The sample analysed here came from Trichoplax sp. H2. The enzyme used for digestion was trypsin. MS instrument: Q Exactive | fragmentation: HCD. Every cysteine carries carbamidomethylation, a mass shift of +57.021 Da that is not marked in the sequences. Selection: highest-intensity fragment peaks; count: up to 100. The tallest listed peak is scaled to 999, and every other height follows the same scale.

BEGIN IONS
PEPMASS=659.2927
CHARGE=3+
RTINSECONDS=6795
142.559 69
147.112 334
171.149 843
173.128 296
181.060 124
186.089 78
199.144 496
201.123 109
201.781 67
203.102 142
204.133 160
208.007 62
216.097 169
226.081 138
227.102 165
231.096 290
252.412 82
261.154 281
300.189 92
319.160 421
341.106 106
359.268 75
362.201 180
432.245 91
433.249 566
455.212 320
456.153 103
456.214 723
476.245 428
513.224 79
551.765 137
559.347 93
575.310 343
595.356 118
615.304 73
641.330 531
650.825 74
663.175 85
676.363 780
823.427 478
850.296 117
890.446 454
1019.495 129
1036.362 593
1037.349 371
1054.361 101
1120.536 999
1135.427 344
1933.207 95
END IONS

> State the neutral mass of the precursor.
1974.856 Da, obtained as 3 × (m/z − 1.00728).

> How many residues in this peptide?
The peptide is 17 residues long.

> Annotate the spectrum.
676.363 is y6; 1036.362 is b9-H2O; 823.427 is y7; 476.245 is y4; 1037.349 is b9-NH3; 1135.427 is b10-H2O; 575.310 is y5; 147.112 is y1; 261.154 is y2; 362.201 is y3; 216.097 is a2; 226.081 is b2-H2O; 850.296 is b7-H2O; 341.106 is b3-H2O; 1054.361 is b9

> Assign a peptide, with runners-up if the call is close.
ENDENHEADVFTVNTNK 99%

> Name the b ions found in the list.
b9.

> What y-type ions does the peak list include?
y1, y2, y3, y4, y5, y6 and y7.